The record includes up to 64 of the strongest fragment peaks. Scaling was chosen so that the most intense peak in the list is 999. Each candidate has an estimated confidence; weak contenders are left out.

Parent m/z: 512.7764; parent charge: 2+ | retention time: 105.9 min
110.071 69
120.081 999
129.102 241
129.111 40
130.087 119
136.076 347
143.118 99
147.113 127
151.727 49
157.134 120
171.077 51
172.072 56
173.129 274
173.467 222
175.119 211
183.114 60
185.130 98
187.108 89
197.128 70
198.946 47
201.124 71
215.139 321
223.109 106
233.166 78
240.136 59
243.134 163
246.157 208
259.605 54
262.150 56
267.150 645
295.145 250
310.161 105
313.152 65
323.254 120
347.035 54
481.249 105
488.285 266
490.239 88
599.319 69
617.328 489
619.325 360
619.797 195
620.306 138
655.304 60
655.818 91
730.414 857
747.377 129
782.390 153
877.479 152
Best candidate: FFIELEAR (high)
Monoisotopic mass: 1023.5389 Da
Precursor mass error: -0.7 ppm
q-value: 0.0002
Protein's organism: Homo sapiens
Observed mass: 1023.538 Da
Peak labels: 120.081 = immonium F; 175.119 = y1+; 215.139 = internal IE-CO; 243.134 = internal IE; 246.157 = y2+; 267.150 = a2+; 295.145 = b2+; 488.285 = y4+; 599.319 = y5-H2O+; 617.328 = y5+; 730.414 = y6+; 877.479 = y7+

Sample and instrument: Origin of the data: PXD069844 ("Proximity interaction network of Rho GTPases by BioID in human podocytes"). Sampled organism(s): Homo sapiens. Experimental condition: material: immortalized podocytes, streptavidin pulldown; treatment: BioID bait Rac1; genotype: nucleotide-free mutant. Cleavage enzyme: trypsin. Instrument: Orbitrap Fusion.